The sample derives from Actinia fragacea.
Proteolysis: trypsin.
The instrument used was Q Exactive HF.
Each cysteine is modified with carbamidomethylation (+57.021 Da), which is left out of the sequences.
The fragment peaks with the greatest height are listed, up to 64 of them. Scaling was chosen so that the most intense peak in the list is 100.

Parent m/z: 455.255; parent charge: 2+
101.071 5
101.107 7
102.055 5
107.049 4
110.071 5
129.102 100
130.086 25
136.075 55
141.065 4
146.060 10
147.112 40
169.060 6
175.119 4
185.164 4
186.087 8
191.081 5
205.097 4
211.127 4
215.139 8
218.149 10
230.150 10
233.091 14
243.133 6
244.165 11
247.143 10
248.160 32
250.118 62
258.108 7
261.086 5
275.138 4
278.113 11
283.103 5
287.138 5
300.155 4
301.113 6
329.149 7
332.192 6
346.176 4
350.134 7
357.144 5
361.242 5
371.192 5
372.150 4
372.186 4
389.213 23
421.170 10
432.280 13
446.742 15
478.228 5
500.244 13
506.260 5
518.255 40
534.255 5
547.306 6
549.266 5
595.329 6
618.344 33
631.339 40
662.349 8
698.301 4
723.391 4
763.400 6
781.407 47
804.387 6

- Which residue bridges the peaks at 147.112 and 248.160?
  The separation is 101.048, consistent with threonine (T) at residue mass 101.048.

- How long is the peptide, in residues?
  It has 8 residues.

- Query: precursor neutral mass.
  Neutral mass: 908.495 Da; formula: (m/z − 1.00728) × 2.

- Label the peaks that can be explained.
  y1: 147.112
y2: 248.160
y3: 361.242
y4: 432.280
y5: 547.306
y6: 618.344
y7: 781.407
b4: 478.228
b5: 549.266
b5^2+: 275.138
b6: 662.349
b7: 763.400
y1-H2O: 129.102
y1-NH3: 130.086
y2-H2O: 230.150
b3-NH3: 346.176
a1: 101.107
precursor-NH3^2+: 446.742
internal ADA: 258.108
internal DAL: 300.155
internal YAD: 350.134
internal ADAL: 371.192
internal YADA: 421.170
immonium Y: 136.075

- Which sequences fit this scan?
  * KYADALTK [0.99]

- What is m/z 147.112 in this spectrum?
  The annotation at m/z 147.112 is y1, which stands for the last residue (K), charge 1+.

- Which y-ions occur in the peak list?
  y1, y2, y3, y4, y5, y6 and y7.

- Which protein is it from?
  Sulfide:quinone oxidoreductase, mitochondrial (LOC116300013, A0A6P8IDV2, Actinia tenebrosa), residues 255 to 262.

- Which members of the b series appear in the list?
  b4, b5, b6 and b7.